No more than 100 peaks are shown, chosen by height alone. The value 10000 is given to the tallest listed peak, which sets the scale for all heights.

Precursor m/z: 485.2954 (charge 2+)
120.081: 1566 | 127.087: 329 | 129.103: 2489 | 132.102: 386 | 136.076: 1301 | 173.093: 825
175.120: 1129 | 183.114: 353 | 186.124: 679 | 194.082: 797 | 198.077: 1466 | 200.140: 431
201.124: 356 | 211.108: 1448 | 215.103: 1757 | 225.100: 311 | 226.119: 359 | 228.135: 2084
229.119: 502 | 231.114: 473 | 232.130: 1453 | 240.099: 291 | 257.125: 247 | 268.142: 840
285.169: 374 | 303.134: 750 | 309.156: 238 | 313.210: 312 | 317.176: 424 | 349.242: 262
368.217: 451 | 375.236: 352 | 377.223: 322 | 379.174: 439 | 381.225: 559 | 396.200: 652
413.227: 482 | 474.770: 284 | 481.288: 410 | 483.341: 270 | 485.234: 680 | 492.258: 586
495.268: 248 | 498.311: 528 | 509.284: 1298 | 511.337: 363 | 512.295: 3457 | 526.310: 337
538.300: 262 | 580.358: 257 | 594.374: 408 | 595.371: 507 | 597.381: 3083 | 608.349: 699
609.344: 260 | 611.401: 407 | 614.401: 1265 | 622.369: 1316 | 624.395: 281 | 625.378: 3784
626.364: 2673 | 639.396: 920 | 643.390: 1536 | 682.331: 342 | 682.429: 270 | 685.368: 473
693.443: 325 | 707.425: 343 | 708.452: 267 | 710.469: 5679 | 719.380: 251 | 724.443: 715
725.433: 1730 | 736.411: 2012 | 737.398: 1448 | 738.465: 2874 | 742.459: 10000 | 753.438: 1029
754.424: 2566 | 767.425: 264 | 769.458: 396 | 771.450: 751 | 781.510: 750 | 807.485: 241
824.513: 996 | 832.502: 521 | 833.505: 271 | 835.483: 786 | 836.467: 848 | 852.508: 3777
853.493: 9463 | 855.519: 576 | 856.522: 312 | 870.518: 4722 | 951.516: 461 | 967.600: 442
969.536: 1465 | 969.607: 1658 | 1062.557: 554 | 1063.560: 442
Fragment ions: a2 (200.140); b2-NH3 (211.108); y2-NH3 (215.103); b2 (228.135); y2 (232.130); int QQ (257.125); int QR (285.169); int QQR (413.227); b4-NH3 (495.268); int QRLL (511.337); b4 (512.295); int QQRL (526.310); a5 (597.381); b5-NH3 (608.349); y5 (614.401); b5 (625.378); a6 (710.469); y6-NH3 (725.433); b6 (738.465); y6 (742.459); a7 (824.513); b7-NH3 (835.483); b7 (852.508); y7-NH3 (853.493); y7 (870.518)
Ranking:
1. VQQRLLNV	confident
Modified residues: none; Calculated mass: 968.5767 Da; Precursor mass error: -0.5 ppm; Cleavages seen: 7 of 7; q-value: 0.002; Source protein: Brefeldin A-inhibited guanine nucleotide-exchange protein 1 (ARFGEF1, Q9Y6D6); Position in protein: 1750-1757; Protein's organism: Homo sapiens; Residues the ladder does not order: none

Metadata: The analysed material came from Homo sapiens. Protease digestion: not performed. Instrument | orbitrap.